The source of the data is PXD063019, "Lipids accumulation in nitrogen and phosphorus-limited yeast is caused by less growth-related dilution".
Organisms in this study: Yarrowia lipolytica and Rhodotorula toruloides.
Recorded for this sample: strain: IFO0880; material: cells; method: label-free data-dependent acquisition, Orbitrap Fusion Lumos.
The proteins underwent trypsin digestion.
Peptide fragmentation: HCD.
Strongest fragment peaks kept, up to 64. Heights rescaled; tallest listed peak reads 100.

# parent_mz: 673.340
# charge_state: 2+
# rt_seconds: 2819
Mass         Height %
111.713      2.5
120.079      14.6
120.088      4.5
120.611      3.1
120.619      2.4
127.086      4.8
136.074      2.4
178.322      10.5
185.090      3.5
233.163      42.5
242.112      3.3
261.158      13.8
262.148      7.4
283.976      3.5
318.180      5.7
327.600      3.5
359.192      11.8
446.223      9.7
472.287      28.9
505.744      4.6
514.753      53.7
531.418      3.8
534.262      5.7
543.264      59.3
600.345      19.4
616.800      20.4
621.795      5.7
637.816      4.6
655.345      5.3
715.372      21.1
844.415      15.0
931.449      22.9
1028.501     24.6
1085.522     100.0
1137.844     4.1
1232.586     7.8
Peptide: IFGPSEDQPISR
Confidence in the match: 50%
Competing matches: IFGPSEDQPLSR (50%)
Mass alone cannot separate the I and L versions.
Precursor neutral mass: 1344.665 Da
Fragment assignments under the best match: 1085.52 y10 | 543.26 y10(2+) | 514.75 y9(2+) | 233.16 a2 | 472.29 y4 | 1028.50 y9 | 931.45 y8 | 715.37 y6 | 616.80 y11(2+) | 600.35 y5 | 844.42 y7 | 120.08 imm F | 261.16 b2 | 1232.59 y11 | 262.15 y2 | 318.18 b3 | 534.26 y10-18(2+) | 505.74 y9-18(2+) | 185.09 int PS | 242.11 int GPS